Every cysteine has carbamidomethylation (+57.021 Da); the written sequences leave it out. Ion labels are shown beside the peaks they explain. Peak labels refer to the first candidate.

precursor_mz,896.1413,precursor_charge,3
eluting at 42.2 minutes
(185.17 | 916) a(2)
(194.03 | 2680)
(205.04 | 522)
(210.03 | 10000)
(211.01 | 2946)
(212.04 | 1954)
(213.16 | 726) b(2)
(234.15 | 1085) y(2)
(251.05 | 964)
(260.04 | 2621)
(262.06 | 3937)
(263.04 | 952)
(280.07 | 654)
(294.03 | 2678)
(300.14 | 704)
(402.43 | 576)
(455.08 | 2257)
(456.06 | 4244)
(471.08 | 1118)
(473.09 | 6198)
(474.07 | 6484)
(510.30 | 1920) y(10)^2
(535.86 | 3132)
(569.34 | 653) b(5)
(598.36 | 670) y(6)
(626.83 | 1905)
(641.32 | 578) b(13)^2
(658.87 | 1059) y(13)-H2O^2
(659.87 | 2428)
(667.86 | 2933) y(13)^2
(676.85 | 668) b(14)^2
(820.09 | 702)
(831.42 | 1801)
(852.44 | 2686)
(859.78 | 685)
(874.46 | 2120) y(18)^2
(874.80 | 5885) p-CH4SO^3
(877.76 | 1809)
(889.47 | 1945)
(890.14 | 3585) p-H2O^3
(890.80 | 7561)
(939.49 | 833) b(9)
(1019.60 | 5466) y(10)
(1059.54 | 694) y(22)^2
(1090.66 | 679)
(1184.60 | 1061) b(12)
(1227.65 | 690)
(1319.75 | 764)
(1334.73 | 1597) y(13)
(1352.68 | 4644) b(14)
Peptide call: IVAERPGTN(+0.98)STGPAPM(+15.99)APPRAPGPLSK
Certainty: moderate
Other contenders: IVAERPGTN(+0.98)STGPAP(+15.99)MAPPRAPGPLSK (very low)
Same sequence; the site is what is uncertain.

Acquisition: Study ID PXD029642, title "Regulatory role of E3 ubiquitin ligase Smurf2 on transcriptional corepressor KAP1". Taxonomy: Homo sapiens. Protease for the digest: trypsin. Instrument and fragmentation method: Q Exactive, HCD.